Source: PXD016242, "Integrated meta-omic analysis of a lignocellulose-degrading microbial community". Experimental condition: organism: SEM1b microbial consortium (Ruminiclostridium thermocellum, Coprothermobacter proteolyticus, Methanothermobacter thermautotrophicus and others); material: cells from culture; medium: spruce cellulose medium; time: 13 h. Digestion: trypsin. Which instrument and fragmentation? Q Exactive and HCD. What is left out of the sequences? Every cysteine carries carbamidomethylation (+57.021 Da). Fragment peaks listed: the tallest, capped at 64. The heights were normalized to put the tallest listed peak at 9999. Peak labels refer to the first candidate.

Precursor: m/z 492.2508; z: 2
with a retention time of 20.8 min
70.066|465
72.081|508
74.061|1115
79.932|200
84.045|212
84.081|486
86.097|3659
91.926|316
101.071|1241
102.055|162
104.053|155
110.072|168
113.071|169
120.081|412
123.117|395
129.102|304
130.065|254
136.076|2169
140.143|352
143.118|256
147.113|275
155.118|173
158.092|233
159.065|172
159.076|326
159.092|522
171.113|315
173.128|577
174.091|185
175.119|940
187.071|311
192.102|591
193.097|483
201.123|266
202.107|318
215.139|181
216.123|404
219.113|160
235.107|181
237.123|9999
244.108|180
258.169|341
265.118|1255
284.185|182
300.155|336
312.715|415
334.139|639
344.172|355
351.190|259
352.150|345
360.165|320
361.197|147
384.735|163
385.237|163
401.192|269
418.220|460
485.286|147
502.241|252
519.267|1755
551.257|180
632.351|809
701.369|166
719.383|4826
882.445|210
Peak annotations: 175.119 = y1 +R, 361.197 = y2 +W, 418.220 = y3 +G, 519.267 = y4 +T, 632.351 = y5 +I, 719.383 = y6 +S, 882.445 = y7 +Y, 265.118 = b2 +TY, 352.150 = b3 +S, 158.092 = y1-NH3, 344.172 = y2-NH3, 401.192 = y3-NH3, 502.241 = y4-NH3, 701.369 = y6-H2O, 351.190 = y6-H2O 2+, 334.139 = b3-H2O, 74.061 = a1, 237.123 = a2, 159.076 = int. TG, 173.128 = int. SI-CO, 201.123 = int. SI, 215.139 = int. IT, 244.108 = int. GW, 86.097 = Imm-L/I, 136.076 = Imm-Y, 159.092 = Imm-W
Assignment: TYSITGWR (secure, 99%)
Cleavages seen: 7 of 7; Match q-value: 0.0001; From protein: Aminotransferase (Cthe_2793, A3DJ63); Organism: Acetivibrio thermocellus; Order not shown by the fragments: none